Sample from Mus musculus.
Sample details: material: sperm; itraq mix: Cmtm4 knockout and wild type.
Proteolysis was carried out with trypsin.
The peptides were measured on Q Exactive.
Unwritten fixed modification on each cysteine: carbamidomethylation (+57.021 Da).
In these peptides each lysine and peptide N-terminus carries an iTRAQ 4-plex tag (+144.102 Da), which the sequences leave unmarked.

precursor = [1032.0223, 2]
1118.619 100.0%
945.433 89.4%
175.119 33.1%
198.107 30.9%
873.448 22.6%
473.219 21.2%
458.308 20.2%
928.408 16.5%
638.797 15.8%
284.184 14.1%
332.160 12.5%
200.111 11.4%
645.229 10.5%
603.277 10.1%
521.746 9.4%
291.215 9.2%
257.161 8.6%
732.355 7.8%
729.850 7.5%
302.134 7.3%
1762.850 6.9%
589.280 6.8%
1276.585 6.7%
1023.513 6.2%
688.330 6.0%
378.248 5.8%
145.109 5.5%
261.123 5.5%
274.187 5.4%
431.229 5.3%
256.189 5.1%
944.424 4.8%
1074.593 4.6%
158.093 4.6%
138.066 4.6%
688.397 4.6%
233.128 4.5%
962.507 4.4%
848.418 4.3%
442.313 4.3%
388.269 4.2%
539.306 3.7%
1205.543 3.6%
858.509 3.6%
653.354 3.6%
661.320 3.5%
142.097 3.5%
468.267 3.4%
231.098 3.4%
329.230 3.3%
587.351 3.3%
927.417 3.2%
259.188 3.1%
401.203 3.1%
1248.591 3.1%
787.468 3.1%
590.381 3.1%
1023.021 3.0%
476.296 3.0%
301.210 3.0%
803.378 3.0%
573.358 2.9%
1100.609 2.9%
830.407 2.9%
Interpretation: RPSANCDPYAVTEAIVR
Match confidence: 99%
Modifications: only the fixed ones; Formula: C85[13C]3H143N26[15N]O28S; Monoisotopic mass: 2062.0388 Da; Cleavages seen: 11 of 16; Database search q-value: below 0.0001; Observed mass: 2062.030 Da
Annotation:
intact tag 145.109
y1-NH3 158.093
y1 175.119
internal-TE 231.098
internal-PY-CO 233.128
y2-NH3 257.161
internal-PY 261.123
y2 274.187
b1 301.210
internal-TEA 302.134
internal-PYA 332.160
internal-AVTE 401.203
internal-PYAV 431.229
y4 458.308
b3-NH3 468.267
b8++ 521.746
b4-NH3 539.306
y5 587.351
b9++ 603.277
b10++ 638.797
internal-PSANCD 645.229
b5-NH3 653.354
internal-PYAVTE 661.320
b11++ 688.330
y6 688.397
b12-H2O++ 729.850
y7 787.468
b13++ 803.378
b6 830.407
y8 858.509
b7-H2O 927.417
b7-NH3 928.408
b7 945.433
p-H2O++ 1023.021
p-NH3++ 1023.513
y10-H2O 1100.609
y10 1118.619
b9 1205.543
a10 1248.591
b10 1276.585
y16 1762.850